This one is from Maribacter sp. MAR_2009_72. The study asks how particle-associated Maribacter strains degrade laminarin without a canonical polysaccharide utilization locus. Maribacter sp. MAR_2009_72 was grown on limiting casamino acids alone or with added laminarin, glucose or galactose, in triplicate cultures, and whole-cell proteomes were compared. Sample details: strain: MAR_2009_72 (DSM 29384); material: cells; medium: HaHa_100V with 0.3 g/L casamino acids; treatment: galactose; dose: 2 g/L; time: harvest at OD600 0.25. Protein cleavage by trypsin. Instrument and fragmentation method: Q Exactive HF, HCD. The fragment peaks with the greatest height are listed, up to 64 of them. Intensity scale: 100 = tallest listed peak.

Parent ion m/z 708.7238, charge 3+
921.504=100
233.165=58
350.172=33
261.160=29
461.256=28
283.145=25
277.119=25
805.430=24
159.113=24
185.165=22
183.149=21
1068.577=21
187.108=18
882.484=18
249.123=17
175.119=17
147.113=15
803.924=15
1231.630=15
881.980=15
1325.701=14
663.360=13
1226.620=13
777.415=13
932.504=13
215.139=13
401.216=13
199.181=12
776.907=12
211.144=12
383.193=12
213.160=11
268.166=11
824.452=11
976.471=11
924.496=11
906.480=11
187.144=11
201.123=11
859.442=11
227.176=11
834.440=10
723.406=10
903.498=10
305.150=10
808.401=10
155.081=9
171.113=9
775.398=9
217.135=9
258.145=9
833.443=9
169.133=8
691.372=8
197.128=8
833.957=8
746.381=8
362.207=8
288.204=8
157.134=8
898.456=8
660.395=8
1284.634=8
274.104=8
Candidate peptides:
#1 FITPLGLGVHLTEWGVEQK (99%)
Modified residues: none
Elemental formula: C100H154N24O27
Precursor error: +3.8 ppm
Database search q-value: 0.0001
Interpreted peaks: y1 at 147.113 | y6 at 746.381 | y8 at 976.471 | y10 at 1226.620 | y11 at 1325.701 | y14++ at 776.907 | y15++ at 833.443 | y16++ at 881.980 | y17++ at 932.504 | b2 at 261.160 | b3 at 362.207 | y2-NH3 at 258.145 | y15-H2O++ at 824.452 | a2 at 233.165 | internal-PLG at 268.166 | y14++ isotope at 777.415 | y16++ isotope at 882.484